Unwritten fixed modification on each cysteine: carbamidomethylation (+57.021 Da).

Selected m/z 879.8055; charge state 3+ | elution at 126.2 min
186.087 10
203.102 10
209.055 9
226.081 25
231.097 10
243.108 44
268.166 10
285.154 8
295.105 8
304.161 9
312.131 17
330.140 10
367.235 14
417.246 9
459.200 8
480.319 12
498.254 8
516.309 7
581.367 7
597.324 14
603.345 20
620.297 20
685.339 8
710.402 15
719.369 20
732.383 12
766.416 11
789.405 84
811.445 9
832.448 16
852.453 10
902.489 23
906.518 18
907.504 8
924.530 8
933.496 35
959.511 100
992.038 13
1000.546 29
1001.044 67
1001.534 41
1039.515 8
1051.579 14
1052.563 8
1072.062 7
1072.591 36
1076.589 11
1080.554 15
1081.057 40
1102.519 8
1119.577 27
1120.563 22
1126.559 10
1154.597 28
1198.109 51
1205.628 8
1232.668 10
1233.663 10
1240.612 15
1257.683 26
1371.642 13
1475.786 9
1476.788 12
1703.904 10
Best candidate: TEPGLVLTLGQGDVGQLGLGESVLER - confident, 99%
PTMs: none; Formula: C114H193N31O40; Precursor error: -2.8 ppm; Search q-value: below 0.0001; From protein: Regulator of chromosome condensation (Rcc1, A0A9J7JUE9); Protein positions: 78-103; Order taken from the database: T1-E2, P3-L5, G10-V14, G15-Q16, E25-R26
Assigned peaks: 304.161 (y(2)+), 417.246 (y(3)+), 516.309 (y(4)+), 603.345 (y(5)+), 732.383 (y(6)+), 789.405 (y(7)+), 902.489 (y(8)+), 959.511 (y(9)+), 1072.591 (y(10)+), 1257.683 (y(12)+), 231.097 (b(2)+), 498.254 (b(5)+), 597.324 (b(6)+), 710.402 (b(7)+), 811.445 (b(8)+), 924.530 (b(9)+), 906.518 (b(9)-H2O+), 203.102 (a(2)+), 268.166 (int PGL), 285.154 (int VGQ), 367.235 (int PGLV), 480.319 (int PGLVL), 581.367 (int PGLVLT)
Further peaks fit a co-eluting peptide: NQSFCPTVNLDKLWTLVSEQTR (3+, m/z 879.44): 243.108 (b(2)+), 330.140 (b(3)+), 620.297 (y(5)+), 719.369 (y(6)+), 832.448 (y(7)+), 933.496 (y(8)+), 1119.577 (y(9)+), 1475.786 (y(12)+)

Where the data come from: The sample derives from Cricetulus griseus. Conditions of this sample: strain: CHO-K1 (monoclonal antibody producing); material: cells; medium: SFM-II; treatment: temperature shift to 31 °C. Proteolytic enzyme: trypsin. Acquisition: HCD on Orbitrap Eclipse.